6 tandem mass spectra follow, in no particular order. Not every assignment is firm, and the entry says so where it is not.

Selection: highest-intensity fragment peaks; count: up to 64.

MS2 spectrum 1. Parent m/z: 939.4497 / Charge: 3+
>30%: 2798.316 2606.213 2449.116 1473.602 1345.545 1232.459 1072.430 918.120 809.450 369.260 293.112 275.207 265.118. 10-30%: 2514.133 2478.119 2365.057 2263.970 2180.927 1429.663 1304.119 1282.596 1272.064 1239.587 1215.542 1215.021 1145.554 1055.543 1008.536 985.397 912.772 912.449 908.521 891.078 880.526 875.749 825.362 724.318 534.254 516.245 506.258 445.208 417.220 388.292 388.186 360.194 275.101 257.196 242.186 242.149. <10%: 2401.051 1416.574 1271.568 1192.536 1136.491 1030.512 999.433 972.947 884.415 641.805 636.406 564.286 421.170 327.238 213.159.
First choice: LVRPEVDVM[+15.9949]C[+57.0215]TAFHDNEETFLKK with a sodium ion in place of a proton (+21.982 Da) (unlocalised)
Assignment confidence: 0.90
Annotated peaks: {"b2": 213.159, "y2-H2O": 257.196, "y2": 275.207, "b3": 369.260, "y3": 388.292, "y5": 636.406, "y10^2+": 641.805, "b7": 809.450, "a8": 880.526, "b8": 908.521, "parent-CH4SO^3+": 918.120, "y8": 1030.512, "b9": 1055.543, "y9": 1145.554, "b20^2+": 1215.021, "y20-H2O^2+": 1215.542, "b21^2+": 1271.568, "b21^2+ M+1": 1272.064, "y10": 1282.596, "y11": 1429.663, "b18": 2180.927, "b19-H2O": 2263.970, "b20-CH4SO": 2365.057, "b21-CH4SO": 2478.119, "b22-CH4SO": 2606.213}

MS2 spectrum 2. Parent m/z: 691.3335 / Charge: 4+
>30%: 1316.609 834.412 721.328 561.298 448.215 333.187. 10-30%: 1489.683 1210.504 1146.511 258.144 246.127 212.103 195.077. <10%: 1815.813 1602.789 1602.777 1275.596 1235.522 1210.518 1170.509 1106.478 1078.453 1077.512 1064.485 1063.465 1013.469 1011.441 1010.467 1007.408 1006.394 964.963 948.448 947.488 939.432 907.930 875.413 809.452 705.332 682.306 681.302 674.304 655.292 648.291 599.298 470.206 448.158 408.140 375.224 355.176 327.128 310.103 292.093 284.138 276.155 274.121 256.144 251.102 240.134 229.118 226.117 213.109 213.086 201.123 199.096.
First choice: NPDPWAKN[+0.9840]LNEKDYELLC[+57.0215]LDGTR
Assignment confidence: 0.40
Alternatives: NPDPWAKNLN[+0.9840]EKDYELLC[+57.0215]LDGTR (0.35)
Annotated peaks for the leading candidate: {"b2-NH3": 195.077, "internal-N[+0.9840]L-CO": 201.123, "b2": 212.103, "internal-PD": 213.086, "internal-N[+0.9840]L": 229.118, "internal-EK-H2O": 240.134, "internal-LC[+57.0215]-CO": 246.127, "internal-PW-CO": 256.144, "internal-EK": 258.144, "internal-LC[+57.0215]": 274.121, "internal-PW": 284.138, "b3-NH3": 310.103, "b3": 327.128, "y3": 333.187, "internal-PWA": 355.176, "internal-DYE": 408.140, "y4": 448.215, "internal-DPWA": 470.206, "y5": 561.298, "b6": 681.302, "y6": 721.328, "y7": 834.412, "y8": 947.488, "b15": 1815.813}

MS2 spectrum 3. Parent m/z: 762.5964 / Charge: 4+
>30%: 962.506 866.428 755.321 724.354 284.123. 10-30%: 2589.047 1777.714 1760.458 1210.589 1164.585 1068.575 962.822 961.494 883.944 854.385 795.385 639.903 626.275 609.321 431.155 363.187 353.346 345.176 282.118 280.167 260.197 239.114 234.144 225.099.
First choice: [+57.0215]-SHC[+57.0215]IAEVENDEM[+15.9949]PADLPSLAADFVESK
Assignment confidence: 0.15
Alternatives: SH[+57.0215]C[+57.0215]IAEVENDEM[+15.9949]PADLPSLAADFVESK (0.10)
Annotated peaks for the leading candidate: {"y2": 234.144, "b2": 282.118, "internal-PAD": 284.123, "y3-H2O": 345.176, "y3": 363.187, "y5": 609.321, "b5": 626.275, "y6": 724.354, "b6": 755.321, "y7": 795.385, "b7": 854.385, "y8": 866.428, "y9-H2O": 961.494}

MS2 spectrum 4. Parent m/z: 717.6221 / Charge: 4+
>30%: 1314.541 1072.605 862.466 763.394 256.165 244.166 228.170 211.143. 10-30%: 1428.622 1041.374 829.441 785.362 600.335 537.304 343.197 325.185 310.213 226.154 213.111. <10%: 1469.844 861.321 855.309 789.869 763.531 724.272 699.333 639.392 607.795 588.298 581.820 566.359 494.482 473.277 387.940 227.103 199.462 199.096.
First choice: [+57.0215]-VVSMDENFHPLNELIPLVYIQDPK
Assignment confidence: 0.35
Annotated peaks: {"internal-PL": 211.143, "y2-H2O": 226.154, "a2": 228.170, "y2": 244.166, "b2": 256.165, "internal-PLV": 310.213, "b3-H2O": 325.185, "b3": 343.197, "internal-PLVY": 473.277, "y5": 600.335, "y6": 763.394, "y7": 862.466, "y9": 1072.605}

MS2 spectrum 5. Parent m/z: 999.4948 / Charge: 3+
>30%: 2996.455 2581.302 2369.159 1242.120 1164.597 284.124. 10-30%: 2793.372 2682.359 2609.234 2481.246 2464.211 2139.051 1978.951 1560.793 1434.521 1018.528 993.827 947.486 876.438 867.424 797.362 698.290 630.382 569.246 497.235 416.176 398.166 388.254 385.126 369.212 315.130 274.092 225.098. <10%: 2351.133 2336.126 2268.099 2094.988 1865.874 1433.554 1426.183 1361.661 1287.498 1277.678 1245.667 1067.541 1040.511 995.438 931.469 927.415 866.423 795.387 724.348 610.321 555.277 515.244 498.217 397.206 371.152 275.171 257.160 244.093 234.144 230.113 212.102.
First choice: ADQTVLTEDEKKELENLAAMDLELQK, carrying a sodium ion in place of a proton (+21.982 Da) at an undetermined site
Assignment confidence: 0.90
Annotated peaks: {"internal-QT-H2O": 212.102, "internal-QT": 230.113, "internal-DQ": 244.093, "y2-H2O": 257.160, "y2": 275.171, "b3": 315.130, "y3": 388.254, "b4-H2O": 398.166, "b4": 416.176, "b5-H2O": 497.235, "b5-NH3": 498.217, "b5": 515.244, "b6-H2O": 610.321, "y5": 630.382, "b15-H2O^2+": 867.424, "y7": 876.438, "y8": 947.486, "parent-NH3^3+": 993.827, "b9": 995.438, "y9": 1018.528, "y11": 1245.667, "b24^2+": 1361.661, "b16": 1865.874, "b17": 1978.951, "y19": 2268.099, "y20-H2O": 2351.133, "y20": 2369.159, "y21-H2O": 2464.211, "y22": 2581.302, "b23": 2609.234, "y23": 2682.359, "y24-NH3": 2793.372, "parent": 2996.455}

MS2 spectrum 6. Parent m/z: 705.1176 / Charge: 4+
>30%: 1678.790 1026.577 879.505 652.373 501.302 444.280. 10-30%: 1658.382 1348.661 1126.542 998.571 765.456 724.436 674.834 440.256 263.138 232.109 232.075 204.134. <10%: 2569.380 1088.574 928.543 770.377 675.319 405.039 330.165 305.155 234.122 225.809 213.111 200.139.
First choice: LVRPADINFLAC[+57.0215]VMEC[+57.0215]EGK[+57.0215]LPSLK
Assignment confidence: 0.15
Alternatives: LVRPADINFLAC[+57.0215]VMEC[+57.0215]EGKLPSLK[+57.0215] (0.15); LVRPADINFLAC[+57.0215]VMEC[+57.0215]E[+57.0215]GKLPSLK (0.10)
Annotated peaks for the leading candidate: {"internal-AC[+57.0215]": 232.075, "b8^2+": 440.256, "y4": 444.280, "b6": 652.373, "y11^2+": 674.834, "b7": 765.456, "b8": 879.505, "y8": 928.543, "a9": 998.571, "b9": 1026.577, "y9": 1088.574, "y11": 1348.661, "y14": 1678.790}

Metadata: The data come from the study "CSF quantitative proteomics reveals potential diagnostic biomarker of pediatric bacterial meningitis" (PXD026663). The sample was obtained from Homo sapiens. Label-free proteomics of cerebrospinal fluid from children with bacterial meningitis, viral meningitis and non-infected hospital controls. The aim is to find proteins that distinguish bacterial meningitis from the other groups as diagnostic biomarkers. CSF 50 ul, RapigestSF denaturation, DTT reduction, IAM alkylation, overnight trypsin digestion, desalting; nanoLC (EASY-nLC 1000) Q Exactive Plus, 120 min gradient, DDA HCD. Proteolysis was carried out with trypsin. Where isotope peaks gave a fragment's charge, it was converted to its singly charged m/z.